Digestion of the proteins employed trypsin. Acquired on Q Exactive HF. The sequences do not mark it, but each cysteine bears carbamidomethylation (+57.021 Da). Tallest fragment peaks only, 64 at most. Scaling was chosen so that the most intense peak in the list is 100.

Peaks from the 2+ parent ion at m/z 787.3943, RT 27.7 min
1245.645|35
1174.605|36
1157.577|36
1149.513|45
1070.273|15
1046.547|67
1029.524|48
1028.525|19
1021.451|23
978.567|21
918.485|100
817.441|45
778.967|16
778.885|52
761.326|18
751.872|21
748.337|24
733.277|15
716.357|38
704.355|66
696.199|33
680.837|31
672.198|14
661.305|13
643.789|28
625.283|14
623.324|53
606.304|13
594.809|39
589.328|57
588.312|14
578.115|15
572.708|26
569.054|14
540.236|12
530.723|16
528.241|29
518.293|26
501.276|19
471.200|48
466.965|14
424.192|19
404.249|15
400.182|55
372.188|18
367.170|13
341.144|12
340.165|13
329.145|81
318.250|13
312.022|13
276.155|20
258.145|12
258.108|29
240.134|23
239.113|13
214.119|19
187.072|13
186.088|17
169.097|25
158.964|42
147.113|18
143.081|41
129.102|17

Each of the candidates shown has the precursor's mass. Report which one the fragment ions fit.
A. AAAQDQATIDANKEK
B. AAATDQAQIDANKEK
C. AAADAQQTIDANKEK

Final answer: C, AAADAQQTIDANKEK.

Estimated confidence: 99%
Marked peaks: 129.102 -> y1-H2O | 143.081 -> b2 | 147.113 -> y1 | 186.088 -> internal AN | 187.072 -> internal AD | 214.119 -> b3 | 258.108 -> internal AAD | 258.145 -> y2-H2O | 276.155 -> y2 | 329.145 -> b4 | 372.188 -> a5 | 400.182 -> b5 | 404.249 -> y3 | 518.293 -> y4 | 528.241 -> b6 | 589.328 -> y5 | 623.324 -> y11(2+) | 680.837 -> y12(2+) | 704.355 -> y6 | 716.357 -> y13(2+) | 751.872 -> y14(2+) | 778.885 -> parent-NH3(2+) | 817.441 -> y7 | 918.485 -> y8 | 1029.524 -> y9-NH3 | 1046.547 -> y9 | 1157.577 -> y10-NH3 | 1174.605 -> y10 | 1245.645 -> y11